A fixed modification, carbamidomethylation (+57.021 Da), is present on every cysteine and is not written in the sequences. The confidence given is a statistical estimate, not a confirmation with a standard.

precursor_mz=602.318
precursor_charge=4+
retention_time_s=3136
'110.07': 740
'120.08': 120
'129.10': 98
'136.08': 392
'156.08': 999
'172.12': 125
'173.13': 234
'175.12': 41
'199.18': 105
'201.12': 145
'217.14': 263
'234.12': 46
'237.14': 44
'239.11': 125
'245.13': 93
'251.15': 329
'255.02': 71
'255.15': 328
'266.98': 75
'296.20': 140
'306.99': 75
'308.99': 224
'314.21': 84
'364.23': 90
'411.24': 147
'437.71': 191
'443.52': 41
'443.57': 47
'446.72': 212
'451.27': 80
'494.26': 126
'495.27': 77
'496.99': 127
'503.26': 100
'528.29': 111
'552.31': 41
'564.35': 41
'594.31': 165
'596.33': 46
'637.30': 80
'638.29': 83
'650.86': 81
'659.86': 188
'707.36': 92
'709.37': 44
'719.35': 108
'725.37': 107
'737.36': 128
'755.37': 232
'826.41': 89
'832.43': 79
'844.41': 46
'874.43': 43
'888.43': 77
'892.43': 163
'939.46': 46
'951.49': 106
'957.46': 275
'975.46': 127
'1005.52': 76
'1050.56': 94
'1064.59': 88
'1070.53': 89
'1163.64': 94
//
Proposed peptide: MLLHTEYSLLSLLHTQDGVVH (prob. 99%)
Mods: none | Formula: C108H172N28O32S | Theoretical neutral mass: 2405.2413 Da | Intensity explained: 75% | Measured neutral mass: 2405.243 Da | Order not shown by the fragments: M1-L2, L3-H4, L10-L12, T15-D17, G18-V19
Fragment annotation:
m/z 156.08: y(1)
m/z 255.15: y(2)
m/z 411.24: y(4)
m/z 755.37: y(7)
m/z 892.43: y(8)
m/z 446.72: y(8)(2+)
m/z 1005.52: y(9)
m/z 503.26: y(9)(2+)
m/z 659.86: y(12)(2+)
m/z 245.13: b(2)
m/z 495.27: b(4)
m/z 596.33: b(5)
m/z 725.37: b(6)
m/z 888.43: b(7)
m/z 975.46: b(8)
m/z 237.14: y(2)-H2O
m/z 637.30: y(6)-NH3
m/z 737.36: y(7)-H2O
m/z 874.43: y(8)-H2O
m/z 437.71: y(8)-H2O(2+)
m/z 494.26: y(9)-H2O(2+)
m/z 594.31: y(11)-H2O(2+)
m/z 650.86: y(12)-H2O(2+)
m/z 707.36: b(6)-H2O
m/z 957.46: b(8)-H2O
m/z 1070.53: b(9)-H2O
m/z 217.14: a(2)
m/z 173.13: internal-SL-CO
m/z 201.12: internal-SL
m/z 239.11: internal-HT
m/z 251.15: internal-LH
m/z 296.20: internal-SLL-H2O
m/z 314.21: internal-SLL
m/z 364.23: internal-LLH
m/z 451.27: internal-SLLH
m/z 110.07: imm. H
m/z 136.08: imm. Y

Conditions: Sample: Homo sapiens. Acquired with HCD fragmentation.